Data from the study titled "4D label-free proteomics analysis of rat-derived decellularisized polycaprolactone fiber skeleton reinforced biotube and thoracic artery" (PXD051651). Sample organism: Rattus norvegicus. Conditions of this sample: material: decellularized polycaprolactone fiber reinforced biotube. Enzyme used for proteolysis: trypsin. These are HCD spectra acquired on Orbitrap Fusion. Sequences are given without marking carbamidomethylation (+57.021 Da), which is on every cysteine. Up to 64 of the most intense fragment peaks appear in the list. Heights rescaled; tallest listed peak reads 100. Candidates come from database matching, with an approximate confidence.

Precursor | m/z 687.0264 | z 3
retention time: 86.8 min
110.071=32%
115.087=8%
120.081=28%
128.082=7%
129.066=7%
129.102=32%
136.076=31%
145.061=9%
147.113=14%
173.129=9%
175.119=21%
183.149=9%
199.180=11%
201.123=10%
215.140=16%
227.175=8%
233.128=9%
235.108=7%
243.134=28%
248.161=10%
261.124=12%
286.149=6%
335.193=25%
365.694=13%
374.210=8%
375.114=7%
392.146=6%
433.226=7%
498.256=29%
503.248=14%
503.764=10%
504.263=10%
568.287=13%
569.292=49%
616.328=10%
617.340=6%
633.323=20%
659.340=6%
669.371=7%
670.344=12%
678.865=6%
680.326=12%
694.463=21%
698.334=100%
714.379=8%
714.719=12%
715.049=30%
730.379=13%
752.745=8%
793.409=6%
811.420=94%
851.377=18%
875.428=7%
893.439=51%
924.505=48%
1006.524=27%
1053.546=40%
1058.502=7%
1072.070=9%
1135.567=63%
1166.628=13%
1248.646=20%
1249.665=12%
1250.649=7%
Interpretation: LKDFEPYLEILEAYSTK
Confidence in the match: firm, 99%
Modifications: none
Molecular formula: C97H147N19O30
Theoretical neutral mass: 2058.0561 Da
Precursor mass error: +0.6 ppm
Explained intensity: 74%
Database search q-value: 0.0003
Labelled peaks: 120.081 is imm. F, 129.102 is y1-H2O, 136.076 is imm. Y, 147.113 is y1, 199.180 is int(IL-CO), 215.140 is int(LE-CO), 227.175 is int(IL), 233.128 is int(PY-CO), 235.108 is int(AY), 243.134 is int(LE), 248.161 is y2, 261.124 is int(PY), 335.193 is y3, 365.694 is b6 2+, 374.210 is int(PYL), 392.146 is int(DFE), 498.256 is y4, 503.248 is int(EPYL), 503.764 is b8 2+, 504.263 is b8 2+ iso1, 568.287 is b9 2+, 569.292 is y5, 633.323 is b5, 680.326 is y6-H2O, 698.334 is y6, 730.379 is b6, 793.409 is y7-H2O, 811.420 is y7, 875.428 is b7-H2O, 893.439 is b7, 924.505 is y8, 1006.524 is b8, 1053.546 is y9, 1135.567 is b9, 1166.628 is y10, 1248.646 is b10